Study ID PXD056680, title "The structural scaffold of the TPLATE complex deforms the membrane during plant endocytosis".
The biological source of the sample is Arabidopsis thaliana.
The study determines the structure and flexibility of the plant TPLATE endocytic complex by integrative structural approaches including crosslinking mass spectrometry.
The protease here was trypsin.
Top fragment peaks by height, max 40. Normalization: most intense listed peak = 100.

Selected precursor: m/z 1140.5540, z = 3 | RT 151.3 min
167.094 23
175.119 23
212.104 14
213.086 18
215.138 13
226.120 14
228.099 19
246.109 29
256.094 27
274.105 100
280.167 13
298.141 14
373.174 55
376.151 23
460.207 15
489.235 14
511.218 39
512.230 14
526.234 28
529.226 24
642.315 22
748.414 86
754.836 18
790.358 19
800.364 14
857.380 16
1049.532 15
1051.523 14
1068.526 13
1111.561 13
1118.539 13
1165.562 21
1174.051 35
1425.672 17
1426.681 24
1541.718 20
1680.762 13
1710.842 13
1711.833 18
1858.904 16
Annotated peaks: 175.12 is y1 +R; 748.41 is y6; 1049.53 is y9 +ETA; 1425.67 is y12 +NFD; 1710.84 is y15 +GLD; 274.11 is b2 +(+57.02)-SE; 373.17 is b3 +V; 460.21 is b4 +S; 256.09 is b2-H2O; 529.23 is b5-H2O; 642.32 is b6-H2O; 246.11 is a2; 213.09 is PD internal; 376.15 is PDY internal; 489.24 is PDYL internal; 1426.68 is y12 M+1; 1711.83 is y15 M+1
Candidate sequences:
  (+57.02)-SEVSSIVSEVPDYLFGLDNFDETAPPHELR - 35%
Measured neutral mass: 3418.640 Da